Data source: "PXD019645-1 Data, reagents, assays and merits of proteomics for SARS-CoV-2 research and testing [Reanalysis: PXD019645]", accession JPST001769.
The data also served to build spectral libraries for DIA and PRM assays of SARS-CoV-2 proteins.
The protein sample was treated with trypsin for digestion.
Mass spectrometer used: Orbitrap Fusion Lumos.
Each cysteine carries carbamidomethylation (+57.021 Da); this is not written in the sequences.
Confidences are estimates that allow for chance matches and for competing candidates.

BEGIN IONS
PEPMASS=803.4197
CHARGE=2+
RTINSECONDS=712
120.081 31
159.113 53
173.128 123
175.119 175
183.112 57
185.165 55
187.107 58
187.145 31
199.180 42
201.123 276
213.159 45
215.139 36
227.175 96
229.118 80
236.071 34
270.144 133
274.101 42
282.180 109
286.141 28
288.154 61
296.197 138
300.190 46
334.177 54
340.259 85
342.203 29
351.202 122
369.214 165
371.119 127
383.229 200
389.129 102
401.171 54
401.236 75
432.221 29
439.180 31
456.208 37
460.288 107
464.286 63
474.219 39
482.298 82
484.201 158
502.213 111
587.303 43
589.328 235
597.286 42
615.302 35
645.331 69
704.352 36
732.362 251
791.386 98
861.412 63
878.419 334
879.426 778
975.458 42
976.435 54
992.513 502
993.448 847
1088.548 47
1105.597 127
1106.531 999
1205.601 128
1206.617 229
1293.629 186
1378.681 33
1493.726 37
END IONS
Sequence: LSISVIDSSDEATIR
P(correct): 0.99
Modified residues: none
Precursor mass error: -0.5 ppm
Matched intensity: 53%
Cleavages seen: 10 of 14
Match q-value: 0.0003
Stretches of unproven order: L1-S2, I3-S4, A12-I14
Peak labels:
- y1, 175.119
- y4, 460.288
- y5, 589.328
- y6, 704.352
- y7, 791.386
- y8, 878.419
- y9, 993.448
- y10, 1106.531
- y11, 1205.601
- b2, 201.123
- b4, 401.236
- b2-H2O, 183.112
- b3-H2O, 296.197
- b4-H2O, 383.229
- b5-H2O, 482.298
- a2, 173.128
- internal SV-CO, 159.113
- internal VI-CO, 185.165
- internal SV, 187.107
- internal TI-CO, 187.145
- internal VI, 213.159
- internal TI, 215.139
- internal ID, 229.118
- internal SIS-H2O, 270.144
- internal ISV-H2O, 282.180
- internal SIS, 288.154
- internal ISV, 300.190